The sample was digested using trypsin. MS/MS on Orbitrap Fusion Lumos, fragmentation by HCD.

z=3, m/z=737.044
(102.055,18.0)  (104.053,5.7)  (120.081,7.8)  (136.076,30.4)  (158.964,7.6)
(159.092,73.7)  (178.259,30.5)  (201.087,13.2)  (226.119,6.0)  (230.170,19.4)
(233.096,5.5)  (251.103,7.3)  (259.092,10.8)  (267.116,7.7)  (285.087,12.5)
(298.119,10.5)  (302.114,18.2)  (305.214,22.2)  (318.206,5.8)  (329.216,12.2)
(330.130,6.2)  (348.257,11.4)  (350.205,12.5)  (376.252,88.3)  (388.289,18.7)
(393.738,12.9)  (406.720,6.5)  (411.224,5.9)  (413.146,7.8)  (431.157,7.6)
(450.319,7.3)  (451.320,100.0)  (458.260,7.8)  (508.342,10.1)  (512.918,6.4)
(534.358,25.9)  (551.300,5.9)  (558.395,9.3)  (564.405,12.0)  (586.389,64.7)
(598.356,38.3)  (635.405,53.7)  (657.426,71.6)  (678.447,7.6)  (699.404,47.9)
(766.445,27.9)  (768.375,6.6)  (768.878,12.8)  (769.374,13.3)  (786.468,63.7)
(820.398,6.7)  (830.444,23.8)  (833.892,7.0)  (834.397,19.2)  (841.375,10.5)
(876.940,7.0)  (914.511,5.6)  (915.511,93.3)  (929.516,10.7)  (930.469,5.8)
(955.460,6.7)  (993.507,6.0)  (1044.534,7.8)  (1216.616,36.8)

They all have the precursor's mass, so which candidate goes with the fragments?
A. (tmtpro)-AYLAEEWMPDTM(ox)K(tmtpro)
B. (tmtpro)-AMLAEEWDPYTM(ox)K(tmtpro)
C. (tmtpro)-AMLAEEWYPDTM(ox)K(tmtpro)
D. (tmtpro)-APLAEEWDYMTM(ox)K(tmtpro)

(D)
The matched b and y ions number 5 for A, 5 for B, 5 for C and 12 for D.

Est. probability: 0.99
Annotation: imm. E = 102.055; imm. M = 104.053; imm. Y = 136.076; imm. W = 159.092; AE internal = 201.087; MT internal = 233.096; EE internal = 259.092; WD internal = 302.114; whole tag = 305.214; y3-CH4SO 2+ = 318.206; AEE internal = 330.130; a1 = 348.257; y3 2+ = 350.205; b1 = 376.252; y4-H2O 2+ = 406.720; PLAE internal = 411.224; EWD-H2O internal = 413.146; EWD internal = 431.157; y1 = 451.320; y2-CH4SO = 534.358; a3 = 558.395; b3 = 586.389; y2 = 598.356; y3-CH4SO = 635.405; b4 = 657.426; y3 = 699.404; y4-CH4SO = 766.445; b5 = 786.468; y4 = 830.444; b6 = 915.511; y5 = 993.507; y6-CH4SO = 1044.534; b8 = 1216.616